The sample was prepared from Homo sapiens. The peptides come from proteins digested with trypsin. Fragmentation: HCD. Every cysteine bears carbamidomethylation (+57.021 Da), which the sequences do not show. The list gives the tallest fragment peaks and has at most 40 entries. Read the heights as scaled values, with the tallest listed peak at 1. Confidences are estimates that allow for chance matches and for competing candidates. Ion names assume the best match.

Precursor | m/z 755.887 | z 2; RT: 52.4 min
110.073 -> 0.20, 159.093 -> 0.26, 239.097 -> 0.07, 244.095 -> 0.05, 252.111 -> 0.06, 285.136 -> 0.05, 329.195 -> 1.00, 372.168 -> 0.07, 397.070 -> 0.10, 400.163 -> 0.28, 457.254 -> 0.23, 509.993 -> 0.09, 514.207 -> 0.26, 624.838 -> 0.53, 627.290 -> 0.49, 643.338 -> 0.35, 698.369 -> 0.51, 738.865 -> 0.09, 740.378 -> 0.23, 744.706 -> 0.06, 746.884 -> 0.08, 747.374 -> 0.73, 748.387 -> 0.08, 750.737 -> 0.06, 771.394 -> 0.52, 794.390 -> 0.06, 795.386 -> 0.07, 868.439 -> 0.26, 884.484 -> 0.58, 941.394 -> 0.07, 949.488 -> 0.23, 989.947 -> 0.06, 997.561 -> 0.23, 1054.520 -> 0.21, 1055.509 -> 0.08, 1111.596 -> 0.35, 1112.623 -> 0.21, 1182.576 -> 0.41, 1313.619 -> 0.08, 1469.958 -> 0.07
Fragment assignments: 329.195 = y3; 457.254 = y4; 643.338 = y5; 771.394 = y6; 884.484 = y7; 997.561 = y8; 1111.596 = y9; 624.838 = y10 2+; 698.369 = y11 2+; 400.163 = b3; 514.207 = b4; 627.290 = b5; 740.378 = b6; 868.439 = b7; 1054.520 = b8; 1182.576 = b9; 372.168 = a3; 746.884 = prec-H2O 2+; 747.374 = prec-NH3 2+; 252.111 = internal HN; 285.136 = internal FH; 110.073 = imm(H); 159.093 = imm(W)
Shortlist:
- N[+0.9840]FHNILQWQPGR, very strong
PTMs: deamidation on N1
Elemental formula: C69H99N21O18
Bonds covered: 9 of 11
Protein: Interleukin-22 receptor subunit alpha-2 (IL22RA2, Q969J5)
Stretches of unproven order: P10-R12